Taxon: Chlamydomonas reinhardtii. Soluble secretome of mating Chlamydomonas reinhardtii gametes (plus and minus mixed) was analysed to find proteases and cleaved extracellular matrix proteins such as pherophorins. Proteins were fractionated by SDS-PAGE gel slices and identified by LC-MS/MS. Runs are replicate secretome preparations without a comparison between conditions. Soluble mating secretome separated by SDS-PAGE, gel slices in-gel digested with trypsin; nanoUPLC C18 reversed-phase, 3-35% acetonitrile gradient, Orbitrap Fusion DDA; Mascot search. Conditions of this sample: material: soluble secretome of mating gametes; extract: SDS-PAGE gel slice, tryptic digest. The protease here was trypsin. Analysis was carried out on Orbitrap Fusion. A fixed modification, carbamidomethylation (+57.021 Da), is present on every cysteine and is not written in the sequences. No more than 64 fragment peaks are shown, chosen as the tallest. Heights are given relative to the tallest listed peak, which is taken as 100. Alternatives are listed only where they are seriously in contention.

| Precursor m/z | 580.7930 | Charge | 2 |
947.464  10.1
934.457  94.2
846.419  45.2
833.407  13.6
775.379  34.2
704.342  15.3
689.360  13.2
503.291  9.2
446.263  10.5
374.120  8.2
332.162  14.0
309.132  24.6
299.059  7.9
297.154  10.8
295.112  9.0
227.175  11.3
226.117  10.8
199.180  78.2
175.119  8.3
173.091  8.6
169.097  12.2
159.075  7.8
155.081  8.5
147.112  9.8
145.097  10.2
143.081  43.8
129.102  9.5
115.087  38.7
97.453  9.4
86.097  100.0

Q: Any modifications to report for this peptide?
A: The answer is no.

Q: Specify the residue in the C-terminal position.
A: Lysine (K)

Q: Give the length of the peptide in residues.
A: It has 12 residues.

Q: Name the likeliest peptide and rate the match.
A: AAATAAEEDALK (near certain, 99%)

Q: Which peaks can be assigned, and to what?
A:
- 147.112: y1
- 446.263: y4
- 704.342: y6
- 775.379: y7
- 846.419: y8
- 947.464: y9
- 143.081: b2
- 129.102: y1-H2O
- 297.154: b4-H2O
- 115.087: a2
- 145.097: AT-CO internal
- 155.081: AT-H2O internal
- 173.091: AT internal
- 374.120: EED internal
- 86.097: L/I immonium